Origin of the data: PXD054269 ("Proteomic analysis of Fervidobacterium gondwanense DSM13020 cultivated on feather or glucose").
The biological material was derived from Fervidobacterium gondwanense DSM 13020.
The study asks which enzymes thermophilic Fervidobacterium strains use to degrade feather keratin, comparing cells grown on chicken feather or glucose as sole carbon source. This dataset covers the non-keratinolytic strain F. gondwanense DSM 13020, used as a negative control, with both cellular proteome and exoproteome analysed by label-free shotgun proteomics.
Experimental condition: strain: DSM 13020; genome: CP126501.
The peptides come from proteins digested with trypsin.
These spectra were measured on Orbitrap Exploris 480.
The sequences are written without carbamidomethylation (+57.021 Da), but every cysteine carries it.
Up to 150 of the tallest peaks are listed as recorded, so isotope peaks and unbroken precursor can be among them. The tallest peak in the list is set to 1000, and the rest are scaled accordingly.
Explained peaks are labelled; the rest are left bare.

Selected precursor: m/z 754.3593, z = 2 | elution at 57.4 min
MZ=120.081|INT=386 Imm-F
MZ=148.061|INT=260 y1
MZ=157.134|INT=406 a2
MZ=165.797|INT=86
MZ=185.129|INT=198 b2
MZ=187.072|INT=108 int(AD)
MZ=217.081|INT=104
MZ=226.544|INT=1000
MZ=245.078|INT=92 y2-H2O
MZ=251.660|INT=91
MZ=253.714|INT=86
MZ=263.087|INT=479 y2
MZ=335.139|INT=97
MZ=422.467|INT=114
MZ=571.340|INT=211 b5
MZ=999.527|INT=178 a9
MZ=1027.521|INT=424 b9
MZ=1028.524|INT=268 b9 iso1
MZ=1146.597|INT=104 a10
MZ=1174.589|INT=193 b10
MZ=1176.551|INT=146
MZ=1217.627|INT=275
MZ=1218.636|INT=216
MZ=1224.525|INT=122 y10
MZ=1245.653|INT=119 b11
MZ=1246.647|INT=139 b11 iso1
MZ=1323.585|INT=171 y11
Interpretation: AIVMRPETEFADE 99%
Error: +1.1 ppm; Bond coverage: 7 of 12; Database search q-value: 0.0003; Protein: Pyruvate ferredoxin oxidoreductase, delta subunit (SAMN02745226_01005, A0A1M7SKM1); Species: Fervidobacterium gondwanense; Observed mass: 1506.704 Da; Order not fixed by the main ion series: A1-I2, M4-R5, P6-E9